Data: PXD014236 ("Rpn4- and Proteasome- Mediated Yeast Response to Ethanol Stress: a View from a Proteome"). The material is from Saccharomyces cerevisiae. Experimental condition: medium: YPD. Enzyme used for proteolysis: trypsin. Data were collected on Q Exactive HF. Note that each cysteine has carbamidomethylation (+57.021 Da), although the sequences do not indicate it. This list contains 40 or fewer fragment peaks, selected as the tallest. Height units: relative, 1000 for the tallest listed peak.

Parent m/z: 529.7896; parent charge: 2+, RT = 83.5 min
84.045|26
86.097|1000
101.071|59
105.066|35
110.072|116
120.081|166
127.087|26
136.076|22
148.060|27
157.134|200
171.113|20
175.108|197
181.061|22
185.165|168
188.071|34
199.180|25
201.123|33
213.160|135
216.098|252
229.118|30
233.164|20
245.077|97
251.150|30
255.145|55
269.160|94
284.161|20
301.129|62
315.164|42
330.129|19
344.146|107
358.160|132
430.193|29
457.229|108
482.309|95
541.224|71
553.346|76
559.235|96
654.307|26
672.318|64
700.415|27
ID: SQVDEIVLVG (confidence 99%)
PTMs: none
Molecular formula: C46H79N11O17
Calculated mass: 1057.5655 Da
Matched intensity: 67%
Bond coverage: 6 of 9
Termini: one end was not made by the enzyme
Residues the ladder does not order: S1-Q2, V7-L8, V9-G10
Fragment matches:
84.045	imm(E-H2O)
86.097	imm(L/I)
101.071	imm(Q)
175.108	y2
185.165	internal-IV-CO
213.160	internal-IV
216.098	b2
245.077	internal-DE
315.164	b3
344.146	internal-VDE
358.160	internal-DEI
430.193	b4
457.229	internal-VDEI
541.224	b5-H2O
559.235	b5
654.307	b6-H2O
672.318	b6